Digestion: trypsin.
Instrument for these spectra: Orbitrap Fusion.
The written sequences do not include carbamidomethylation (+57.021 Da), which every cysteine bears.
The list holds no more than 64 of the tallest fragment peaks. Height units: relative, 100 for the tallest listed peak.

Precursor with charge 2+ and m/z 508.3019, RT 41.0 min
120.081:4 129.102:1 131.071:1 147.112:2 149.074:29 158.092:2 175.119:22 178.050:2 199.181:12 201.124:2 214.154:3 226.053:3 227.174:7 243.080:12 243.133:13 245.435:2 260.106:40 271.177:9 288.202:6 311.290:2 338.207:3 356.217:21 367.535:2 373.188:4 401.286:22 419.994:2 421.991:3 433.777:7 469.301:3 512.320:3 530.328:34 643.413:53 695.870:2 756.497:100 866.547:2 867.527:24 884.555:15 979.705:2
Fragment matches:
158.09: y(1)-NH3
175.12: y(1)
199.18: int LL-CO
227.17: int LL
243.08: b(2)-NH3
243.13: int LE
260.11: b(2)
271.18: y(2)-NH3
288.20: y(2)
338.21: int LLE-H2O
356.22: int LLE
373.19: b(3)
401.29: y(3)
433.78: y(7)-H2O^2
469.30: int LLEI
512.32: y(4)-H2O
530.33: y(4)
643.41: y(5)
756.50: y(6)
866.55: y(7)-H2O
867.53: y(7)-NH3
884.56: y(7)
Best match: MQLLEIIR (high)
Modified residues: none; Matched intensity: 87%; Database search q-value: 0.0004; Observed mass: 1014.589 Da; Residues whose order the peaks leave open: none